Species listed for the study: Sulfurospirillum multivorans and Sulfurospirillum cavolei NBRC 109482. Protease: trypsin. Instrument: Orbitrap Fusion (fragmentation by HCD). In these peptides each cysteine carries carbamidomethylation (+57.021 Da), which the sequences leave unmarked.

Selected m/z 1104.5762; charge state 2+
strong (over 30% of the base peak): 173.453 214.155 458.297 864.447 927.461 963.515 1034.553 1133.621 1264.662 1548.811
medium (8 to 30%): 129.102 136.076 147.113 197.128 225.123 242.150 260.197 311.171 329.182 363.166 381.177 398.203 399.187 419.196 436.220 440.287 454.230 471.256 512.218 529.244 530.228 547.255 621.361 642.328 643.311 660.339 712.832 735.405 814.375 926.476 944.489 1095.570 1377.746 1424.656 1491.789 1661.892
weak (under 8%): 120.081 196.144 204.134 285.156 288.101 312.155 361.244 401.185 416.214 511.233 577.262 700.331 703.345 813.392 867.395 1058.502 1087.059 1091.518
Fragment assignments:
y1-H2O 129.102
Y immonium 136.076
y1 147.113
a2 214.155
b2-NH3 225.123
b2 242.150
y2 260.197
LGN internal 285.156
b3-H2O 311.171
b3-NH3 312.155
b3 329.182
y3 361.244
b4-H2O 398.203
b4-NH3 399.187
b4 416.214
LSSM internal 419.196
y4-H2O 440.287
y4 458.297
b5-H2O 529.244
b5-NH3 530.228
b5 547.255
y5 621.361
b6-H2O 642.328
b6-NH3 643.311
b6 660.339
b7-NH3 700.331
y6 735.405
b8-H2O 813.392
b8-NH3 814.375
y7 864.447
b9-H2O 926.476
b9-NH3 927.461
b9 944.489
y8 963.515
y9 1034.553
b10-NH3 1058.502
precursor-H2O^2+ 1095.570
y10 1133.621
y11 1264.662
y12 1377.746
y13 1491.789
y14 1548.811
y15 1661.892
Hits:
1) QLSSMLGNLMVAVENYPTLK [almost certain, 99%]
Mass error: +2.2 ppm
Share of listed intensity explained: 80%
Protein: LemA protein (SMUL_3294, A0AA86E0Z2)
Species: Sulfurospirillum multivorans